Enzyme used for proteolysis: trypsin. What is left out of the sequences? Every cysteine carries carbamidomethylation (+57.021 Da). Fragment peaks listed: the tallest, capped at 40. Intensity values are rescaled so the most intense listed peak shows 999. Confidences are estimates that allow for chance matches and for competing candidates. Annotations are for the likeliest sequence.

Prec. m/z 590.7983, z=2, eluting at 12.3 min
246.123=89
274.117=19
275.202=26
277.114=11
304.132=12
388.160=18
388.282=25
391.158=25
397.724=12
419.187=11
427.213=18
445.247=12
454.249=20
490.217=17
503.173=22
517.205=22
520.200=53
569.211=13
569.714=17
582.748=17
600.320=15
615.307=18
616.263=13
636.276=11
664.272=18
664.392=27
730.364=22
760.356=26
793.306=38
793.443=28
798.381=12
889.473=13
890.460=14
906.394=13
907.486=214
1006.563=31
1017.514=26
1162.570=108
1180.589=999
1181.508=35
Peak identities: y(2) +KK = 275.202; y(3) +I = 388.282; y(5) +FE = 664.392; y(6) +E = 793.443; y(7) +N = 907.486; y(7)++ = 454.249; y(8) +V = 1006.563; b(2) +(carb)-MV = 274.117; b(3) +N = 388.160; b(4) +E = 517.205; b(5) +F = 664.272; b(6) +E = 793.306; b(7) +I = 906.394; y(7)-H2O = 889.473; y(7)-NH3 = 890.460; y(7)-H2O++ = 445.247; a(2) = 246.123; a(5) = 636.276; precursor = 1180.589; int NEF = 391.158; int NEFE = 520.200
Peptide matches:
- (carb)-MVNEFEIKK: 0.80